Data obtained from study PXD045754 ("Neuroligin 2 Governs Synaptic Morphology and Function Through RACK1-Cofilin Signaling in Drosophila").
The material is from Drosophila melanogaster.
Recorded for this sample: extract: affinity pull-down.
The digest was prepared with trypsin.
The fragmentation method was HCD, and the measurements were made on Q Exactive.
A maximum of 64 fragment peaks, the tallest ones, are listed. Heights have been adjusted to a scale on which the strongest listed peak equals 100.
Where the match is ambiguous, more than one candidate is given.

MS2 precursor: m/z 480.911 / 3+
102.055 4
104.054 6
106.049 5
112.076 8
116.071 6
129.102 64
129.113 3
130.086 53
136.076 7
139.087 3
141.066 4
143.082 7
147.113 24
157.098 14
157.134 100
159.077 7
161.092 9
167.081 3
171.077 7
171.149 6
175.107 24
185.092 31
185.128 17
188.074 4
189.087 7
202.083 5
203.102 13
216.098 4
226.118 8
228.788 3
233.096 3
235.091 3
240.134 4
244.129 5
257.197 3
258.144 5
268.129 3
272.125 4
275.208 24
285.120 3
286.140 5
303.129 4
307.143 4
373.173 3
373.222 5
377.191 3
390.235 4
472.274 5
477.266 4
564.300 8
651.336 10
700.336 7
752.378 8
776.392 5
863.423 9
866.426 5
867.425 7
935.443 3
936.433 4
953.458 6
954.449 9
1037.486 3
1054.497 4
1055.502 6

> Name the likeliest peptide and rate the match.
{"AITTTSNTSSSDKK": "99%"}

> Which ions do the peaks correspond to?
129.102 [y1-H2O+], 130.086 [y1-NH3+], 147.113 [y1+], 157.134 [a2+], 161.092 [internal-TS-CO], 171.077 [internal-TS-H2O], 175.107 [internal-TT-CO], 185.092 [internal-TT-H2O], 185.128 [b2+], 189.087 [internal-TS], 202.083 [internal-SN], 203.102 [internal-TT], 216.098 [internal-NT], 244.129 [internal-DK], 257.197 [y2-H2O+], 275.208 [y2+], 285.120 [internal-TSN-H2O], 303.129 [internal-TSN], 390.235 [y3+], 477.266 [y4+], 564.300 [y5+], 651.336 [y6+], 752.378 [y7+], 866.426 [y8+], 935.443 [y9-H2O+], 936.433 [y9-NH3+], 953.458 [y9+], 1037.486 [y10-NH3+], 1054.497 [y10+]

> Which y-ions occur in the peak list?
y1, y2, y3, y4, y5, y6, y7, y8, y9 and y10.